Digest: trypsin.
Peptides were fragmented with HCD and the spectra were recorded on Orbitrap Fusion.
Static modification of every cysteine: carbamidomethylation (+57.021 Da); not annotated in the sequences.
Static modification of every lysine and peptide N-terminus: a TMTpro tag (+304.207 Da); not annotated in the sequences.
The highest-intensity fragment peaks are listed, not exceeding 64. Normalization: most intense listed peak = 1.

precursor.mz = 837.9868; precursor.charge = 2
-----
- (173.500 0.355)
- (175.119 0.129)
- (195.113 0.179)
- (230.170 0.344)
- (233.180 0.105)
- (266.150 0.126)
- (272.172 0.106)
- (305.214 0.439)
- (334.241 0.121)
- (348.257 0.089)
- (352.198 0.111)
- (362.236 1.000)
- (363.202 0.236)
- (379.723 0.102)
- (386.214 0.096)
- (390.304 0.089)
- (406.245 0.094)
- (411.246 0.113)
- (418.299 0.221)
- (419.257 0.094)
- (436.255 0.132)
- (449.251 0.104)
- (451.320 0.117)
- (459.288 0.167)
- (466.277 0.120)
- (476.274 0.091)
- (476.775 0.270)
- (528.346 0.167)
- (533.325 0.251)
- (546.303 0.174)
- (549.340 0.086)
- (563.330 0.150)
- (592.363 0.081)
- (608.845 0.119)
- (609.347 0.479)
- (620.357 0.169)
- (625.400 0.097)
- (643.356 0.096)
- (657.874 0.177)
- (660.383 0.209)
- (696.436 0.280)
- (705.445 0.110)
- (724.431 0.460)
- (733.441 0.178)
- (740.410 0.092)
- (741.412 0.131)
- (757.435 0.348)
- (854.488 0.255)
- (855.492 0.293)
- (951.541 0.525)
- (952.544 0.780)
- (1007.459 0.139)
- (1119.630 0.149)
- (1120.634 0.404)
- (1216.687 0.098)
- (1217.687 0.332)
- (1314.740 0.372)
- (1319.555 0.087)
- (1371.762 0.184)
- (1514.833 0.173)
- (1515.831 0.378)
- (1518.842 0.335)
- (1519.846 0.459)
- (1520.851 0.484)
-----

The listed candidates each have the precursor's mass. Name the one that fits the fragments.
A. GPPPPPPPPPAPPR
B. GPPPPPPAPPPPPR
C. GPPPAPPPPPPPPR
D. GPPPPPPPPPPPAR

C, i.e. GPPPAPPPPPPPPR. A count of matched b and y ions gives 7 for A, 10 for B, 15 for C and 6 for D.

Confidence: almost certain
Annotation:
362.236,b1
951.541,y9
724.431,b5
305.214,whole tag
757.435,y7
696.436,a5
854.488,y8
363.202,int PPPA
660.383,y6
546.303,y5-NH3
459.288,b2
528.346,a3
563.330,y5
1119.630,y11
175.119,y1
266.150,int PPA
334.241,a1
466.277,y4
608.845,y12++
352.198,y3-NH3
272.172,y2
449.251,y4-NH3
1216.687,y12
643.356,y6-NH3
740.410,y7-NH3
476.274,y9++